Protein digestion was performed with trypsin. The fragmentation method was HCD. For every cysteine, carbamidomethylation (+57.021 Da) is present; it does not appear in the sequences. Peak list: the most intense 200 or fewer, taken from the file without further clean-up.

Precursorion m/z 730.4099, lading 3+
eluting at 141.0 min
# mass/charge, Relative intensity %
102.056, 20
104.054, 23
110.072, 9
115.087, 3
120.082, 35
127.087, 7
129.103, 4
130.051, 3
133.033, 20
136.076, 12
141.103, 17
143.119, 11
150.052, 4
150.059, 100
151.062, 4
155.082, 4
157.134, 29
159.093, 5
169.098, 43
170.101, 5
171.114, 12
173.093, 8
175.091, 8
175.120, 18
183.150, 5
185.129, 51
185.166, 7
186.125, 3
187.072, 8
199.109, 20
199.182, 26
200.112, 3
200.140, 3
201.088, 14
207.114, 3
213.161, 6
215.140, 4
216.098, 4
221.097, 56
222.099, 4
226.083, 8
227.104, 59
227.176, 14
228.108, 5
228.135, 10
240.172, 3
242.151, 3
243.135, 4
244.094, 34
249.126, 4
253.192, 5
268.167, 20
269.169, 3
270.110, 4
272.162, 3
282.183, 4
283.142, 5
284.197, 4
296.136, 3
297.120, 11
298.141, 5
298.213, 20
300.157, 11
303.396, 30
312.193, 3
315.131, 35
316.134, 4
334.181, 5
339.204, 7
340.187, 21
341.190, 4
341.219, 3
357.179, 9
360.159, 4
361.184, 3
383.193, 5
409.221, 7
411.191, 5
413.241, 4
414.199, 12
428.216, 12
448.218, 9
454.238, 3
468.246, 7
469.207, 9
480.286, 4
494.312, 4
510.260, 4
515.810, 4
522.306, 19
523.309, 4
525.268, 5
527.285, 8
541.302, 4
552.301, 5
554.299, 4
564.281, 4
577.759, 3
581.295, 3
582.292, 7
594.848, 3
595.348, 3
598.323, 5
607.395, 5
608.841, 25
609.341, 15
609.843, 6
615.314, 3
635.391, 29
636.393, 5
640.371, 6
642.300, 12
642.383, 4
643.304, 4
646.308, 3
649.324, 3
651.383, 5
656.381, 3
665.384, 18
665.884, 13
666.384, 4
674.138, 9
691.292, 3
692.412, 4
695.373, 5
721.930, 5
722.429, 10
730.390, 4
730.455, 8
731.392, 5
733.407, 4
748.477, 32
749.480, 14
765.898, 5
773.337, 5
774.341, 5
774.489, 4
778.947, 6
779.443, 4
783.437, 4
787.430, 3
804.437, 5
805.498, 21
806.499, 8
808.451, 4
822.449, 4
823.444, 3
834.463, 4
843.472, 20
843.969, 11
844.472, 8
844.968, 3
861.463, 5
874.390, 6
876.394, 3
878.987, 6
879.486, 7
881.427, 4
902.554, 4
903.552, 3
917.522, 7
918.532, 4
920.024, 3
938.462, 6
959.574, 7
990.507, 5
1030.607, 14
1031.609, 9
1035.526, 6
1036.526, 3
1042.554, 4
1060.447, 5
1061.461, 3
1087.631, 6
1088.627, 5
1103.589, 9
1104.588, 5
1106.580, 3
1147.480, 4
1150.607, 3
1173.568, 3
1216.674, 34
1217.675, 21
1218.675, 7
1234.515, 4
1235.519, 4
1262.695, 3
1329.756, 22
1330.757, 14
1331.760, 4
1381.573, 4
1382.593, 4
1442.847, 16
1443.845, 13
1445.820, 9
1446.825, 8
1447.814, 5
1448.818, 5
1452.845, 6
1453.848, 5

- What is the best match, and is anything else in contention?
  ILGTHIIGPGAGELINEAVLAM, probability 0.99

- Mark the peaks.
  Imm-E: 102.056
Imm-M: 104.054
Imm-H: 110.072
y1: 150.059
y1 M+1: 151.062
a2: 199.182
y2: 221.097
y2 M+1: 222.099
b2: 227.176
internal IGP: 268.167
internal IGP M+1: 269.169
internal LGT: 272.162
internal GPGA: 283.142
b3: 284.197
internal GTH: 296.136
internal NEA-18: 297.120
internal GEL: 300.157
internal NEA: 315.131
internal NEA M+1: 316.134
y3: 334.181
internal LIN: 341.219
internal INE: 357.179
internal LGTH: 409.221
internal GELI: 413.241
internal NEAV: 414.199
internal INEA: 428.216
b10^2: 480.286
a5: 494.312
b11^2: 515.810
b5: 522.306
b5 M+1: 523.309
internal PGAGEL: 525.268
a6: 607.395
b13^2: 608.841
b13^2 M+1: 609.341
b13^2 M+2: 609.843
y6-18: 615.314
b6: 635.391
b6 M+1: 636.393
b14-18^2: 656.381
b14^2: 665.384
b14^2 M+1: 665.884
b14^2 M+2: 666.384
b15^2: 721.930
b7: 748.477
b7 M+1: 749.480
b16^2: 778.947
b16^2 M+1: 779.443
b8: 805.498
b8 M+1: 806.499
b17-18^2: 834.463
b17^2: 843.472
b17^2 M+1: 843.969
b17^2 M+2: 844.472
b17^2 M+3: 844.968
b18^2: 878.987
b18^2 M+1: 879.486
b9: 902.554
b9 M+1: 903.552
b10: 959.574
b11: 1030.607
b11 M+1: 1031.609
b12: 1087.631
b12 M+1: 1088.627
b13: 1216.674
b13 M+1: 1217.675
b13 M+2: 1218.675
b14: 1329.756
b14 M+1: 1330.757
b14 M+2: 1331.760
b15: 1442.847
b15 M+1: 1443.845